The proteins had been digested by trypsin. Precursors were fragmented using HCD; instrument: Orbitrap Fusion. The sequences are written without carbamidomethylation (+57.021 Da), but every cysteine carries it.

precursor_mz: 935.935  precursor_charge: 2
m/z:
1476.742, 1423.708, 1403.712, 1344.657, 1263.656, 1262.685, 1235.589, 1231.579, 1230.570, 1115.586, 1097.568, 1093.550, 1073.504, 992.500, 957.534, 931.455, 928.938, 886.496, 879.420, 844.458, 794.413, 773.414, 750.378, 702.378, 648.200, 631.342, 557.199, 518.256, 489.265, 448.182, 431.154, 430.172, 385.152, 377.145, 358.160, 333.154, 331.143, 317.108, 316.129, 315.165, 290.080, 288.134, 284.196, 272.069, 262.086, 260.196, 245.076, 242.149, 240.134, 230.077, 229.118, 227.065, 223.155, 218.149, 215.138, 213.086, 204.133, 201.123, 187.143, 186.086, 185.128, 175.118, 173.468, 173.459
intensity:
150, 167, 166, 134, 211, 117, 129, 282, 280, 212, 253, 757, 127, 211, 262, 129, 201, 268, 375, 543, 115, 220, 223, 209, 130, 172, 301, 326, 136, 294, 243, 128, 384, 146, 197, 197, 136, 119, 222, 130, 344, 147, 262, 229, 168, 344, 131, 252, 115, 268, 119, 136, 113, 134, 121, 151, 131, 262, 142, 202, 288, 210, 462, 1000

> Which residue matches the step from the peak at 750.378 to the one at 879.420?
Observed 129.042, residue mass 129.043, matched to glutamate (E).

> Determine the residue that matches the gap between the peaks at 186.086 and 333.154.
Gap: 147.068 | Match: phenylalanine (F) | Residue mass: 147.068

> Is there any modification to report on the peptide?
No, none.

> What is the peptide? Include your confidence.
QGFDCGITIENFNDIK [99%]

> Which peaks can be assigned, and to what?
186.086 → b2
260.196 → y2
316.129 → b3-17
331.143 → int. CGI
333.154 → b3
377.145 → int. FND
430.172 → b4-18
431.154 → b4-17
448.182 → b4
489.265 → y4
648.200 → b6-17
750.378 → y6
879.420 → y7
992.500 → y8
1093.550 → y9
1263.656 → y11

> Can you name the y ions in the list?
y2, y4, y6, y7, y8, y9 and y11.